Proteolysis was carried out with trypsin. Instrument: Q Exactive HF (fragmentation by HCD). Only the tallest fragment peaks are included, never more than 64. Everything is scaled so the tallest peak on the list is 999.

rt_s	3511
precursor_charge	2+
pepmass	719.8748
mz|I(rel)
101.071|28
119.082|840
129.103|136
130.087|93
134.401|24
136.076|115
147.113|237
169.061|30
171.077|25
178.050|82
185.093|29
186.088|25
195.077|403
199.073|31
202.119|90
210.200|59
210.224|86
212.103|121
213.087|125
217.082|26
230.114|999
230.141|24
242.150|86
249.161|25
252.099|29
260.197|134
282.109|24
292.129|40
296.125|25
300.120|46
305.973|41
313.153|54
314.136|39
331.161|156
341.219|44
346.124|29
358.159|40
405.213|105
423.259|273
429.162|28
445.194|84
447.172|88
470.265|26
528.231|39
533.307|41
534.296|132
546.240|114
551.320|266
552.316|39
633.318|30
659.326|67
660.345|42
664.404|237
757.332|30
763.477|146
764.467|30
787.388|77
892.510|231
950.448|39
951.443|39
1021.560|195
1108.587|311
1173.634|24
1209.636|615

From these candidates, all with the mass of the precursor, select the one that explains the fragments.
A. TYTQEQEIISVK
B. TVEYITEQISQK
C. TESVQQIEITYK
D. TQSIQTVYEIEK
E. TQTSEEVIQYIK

E (TQTSEEVIQYIK). Matched b and y ions per candidate: 1 for A, 1 for B, 1 for C, 4 for D and 12 for E.

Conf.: secure, 99%
Assignments:
- 147.113: y1
- 260.197: y2
- 423.259: y3
- 551.320: y4
- 664.404: y5
- 763.477: y6
- 892.510: y7
- 1021.560: y8
- 1108.587: y9
- 1209.636: y10
- 230.114: b2
- 331.161: b3
- 129.103: y1-H2O
- 130.087: y1-NH3
- 533.307: y4-H2O
- 534.296: y4-NH3
- 660.345: y11-H2O^2
- 212.103: b2-H2O
- 213.087: b2-NH3
- 313.153: b3-H2O
- 314.136: b3-NH3
- 757.332: b7-H2O
- 202.119: a2
- 199.073: internal SE-H2O
- 217.082: internal SE
- 242.150: internal IQ
- 292.129: internal QY
- 341.219: internal VIQ
- 346.124: internal SEE
- 358.159: internal EEV
- 405.213: internal IQY
- 445.194: internal SEEV
- 447.172: internal TSEE
- 101.071: imm. Q
- 136.076: imm. Y